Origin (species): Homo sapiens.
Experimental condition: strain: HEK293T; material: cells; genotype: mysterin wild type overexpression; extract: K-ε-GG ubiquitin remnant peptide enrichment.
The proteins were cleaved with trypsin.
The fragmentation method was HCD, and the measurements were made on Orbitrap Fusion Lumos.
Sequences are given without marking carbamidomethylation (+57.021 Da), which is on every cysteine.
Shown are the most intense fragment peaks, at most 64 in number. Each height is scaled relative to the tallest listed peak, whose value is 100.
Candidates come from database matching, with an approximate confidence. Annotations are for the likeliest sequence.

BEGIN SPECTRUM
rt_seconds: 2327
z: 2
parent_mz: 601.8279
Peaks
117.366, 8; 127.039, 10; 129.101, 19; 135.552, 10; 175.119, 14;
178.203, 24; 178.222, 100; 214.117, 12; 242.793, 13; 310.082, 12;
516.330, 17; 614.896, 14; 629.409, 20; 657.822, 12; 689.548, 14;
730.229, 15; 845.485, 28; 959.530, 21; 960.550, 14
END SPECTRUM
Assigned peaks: 175.119: y1+ | 516.330: y3+ | 629.409: y4+ | 845.485: y6+ | 959.530: y7+
Putative IDs:
1. SGVNSELVK[GG]R	0.99
Mass error: -0.2 ppm
Backbone bonds with an ion: 5 of 9
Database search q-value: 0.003
Protein match: Protein DEK (DEK, P35659)
Protein positions: 169-178
Neutral mass: 1201.641 Da
Order taken from the database: S1-V3, S5-E6, V8-K9